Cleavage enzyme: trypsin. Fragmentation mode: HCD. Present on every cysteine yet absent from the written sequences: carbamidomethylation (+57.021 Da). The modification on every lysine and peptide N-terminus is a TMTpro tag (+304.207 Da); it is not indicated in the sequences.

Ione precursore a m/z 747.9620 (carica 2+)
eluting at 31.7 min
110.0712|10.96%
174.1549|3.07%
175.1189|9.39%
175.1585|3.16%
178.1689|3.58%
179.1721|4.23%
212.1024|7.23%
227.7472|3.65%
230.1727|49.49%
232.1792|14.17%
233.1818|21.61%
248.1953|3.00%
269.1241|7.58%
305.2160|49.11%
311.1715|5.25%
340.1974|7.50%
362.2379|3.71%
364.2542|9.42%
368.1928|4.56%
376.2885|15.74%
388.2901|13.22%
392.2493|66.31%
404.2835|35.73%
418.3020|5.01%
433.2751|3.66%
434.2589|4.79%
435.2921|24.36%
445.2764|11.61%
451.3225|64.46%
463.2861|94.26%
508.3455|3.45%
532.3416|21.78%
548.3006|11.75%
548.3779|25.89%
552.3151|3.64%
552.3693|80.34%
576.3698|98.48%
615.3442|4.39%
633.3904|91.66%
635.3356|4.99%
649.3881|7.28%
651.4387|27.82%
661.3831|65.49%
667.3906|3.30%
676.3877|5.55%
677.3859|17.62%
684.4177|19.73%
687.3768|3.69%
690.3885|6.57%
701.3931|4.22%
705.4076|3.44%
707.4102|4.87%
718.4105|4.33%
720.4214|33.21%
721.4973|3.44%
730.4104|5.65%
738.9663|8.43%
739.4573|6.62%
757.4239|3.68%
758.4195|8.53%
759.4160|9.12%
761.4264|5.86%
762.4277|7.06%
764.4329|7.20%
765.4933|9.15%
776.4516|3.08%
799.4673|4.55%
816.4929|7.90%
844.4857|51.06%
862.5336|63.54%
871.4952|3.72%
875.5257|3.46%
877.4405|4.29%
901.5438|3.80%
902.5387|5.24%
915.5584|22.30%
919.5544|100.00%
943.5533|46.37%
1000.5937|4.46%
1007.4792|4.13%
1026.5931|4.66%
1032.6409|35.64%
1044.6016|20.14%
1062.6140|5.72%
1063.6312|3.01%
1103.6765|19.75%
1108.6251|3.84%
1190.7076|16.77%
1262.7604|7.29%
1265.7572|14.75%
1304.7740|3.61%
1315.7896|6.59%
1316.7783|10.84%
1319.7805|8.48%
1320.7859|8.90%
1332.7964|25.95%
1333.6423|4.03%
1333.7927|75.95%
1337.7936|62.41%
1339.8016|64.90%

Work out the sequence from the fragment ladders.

Charge 2+ and m/z 747.9620 put the neutral mass of the precursor at 1493.909 Da.

With water plus a proton (19.018) as the starting point, the y ladder from the C-terminus reads:
y1 451.3225: +432.3047 = K(+304.21)
y2 552.3693: +101.0468 = T
y3 651.4387: +99.0694 = V
y5 862.5336: +211.0949 = a gap that may be N + P (this step gives no order)
y6 919.5544: +57.0208 = G
y7 1032.6409: +113.0865 = L/I
y8 1103.6765: +71.0356 = A
From the last y ion up to MH+: 391.24 = S with the terminal +304.21

b series, read from the N-terminus, beginning at a proton (1.007):
b1 392.2493: +391.2420 = S with the terminal +304.21
b2 463.2861: +71.0368 = A
b3 576.3698: +113.0837 = L/I
b4 633.3904: +57.0206 = G
b6 844.4857: +211.0953 = a gap that may be N + P (this step gives no order)
b7 943.5533: +99.0676 = V
b8 1044.6016: +101.0483 = T
From the last b ion to the whole peptide (MH+, less water): 432.30 = K(+304.21)

Combined: SALG[211.0953 Da]VTK. These steps give only the mass of each gap. Read L as L or I.

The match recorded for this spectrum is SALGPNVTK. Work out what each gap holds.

Gap 211.0953 -> PN (211.096)
Its calculated mass is 1493.906 Da, and the precursor gives 1493.909.

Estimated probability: 99%
Identified fragments: y6+ 919.5544, b3+ 576.3698, b2+ 463.2861, b4+ 633.3904, y2+ 552.3693, b1+ 392.2493, y1+ 451.3225, y5+ 862.5336, b6+ 844.4857, tag ion 305.2160, b7+ 943.5533, y7+ 1032.6409, y3+ 651.4387, a3+ 548.3779, a2+ 435.2921, a7+ 915.5584, b8+ 1044.6016, y8+ 1103.6765, b2-H2O+ 445.2764, a1+ 364.2542, prec-H2O++ 738.9663, a6+ 816.4929, int(GPN) 269.1241, int(PN) 212.1024, prec-NH3++ 739.4573, int(PNV) 311.1715, y6-NH3+ 902.5387, b8-H2O+ 1026.5931, int(GPNV) 368.1928, y6-H2O+ 901.5438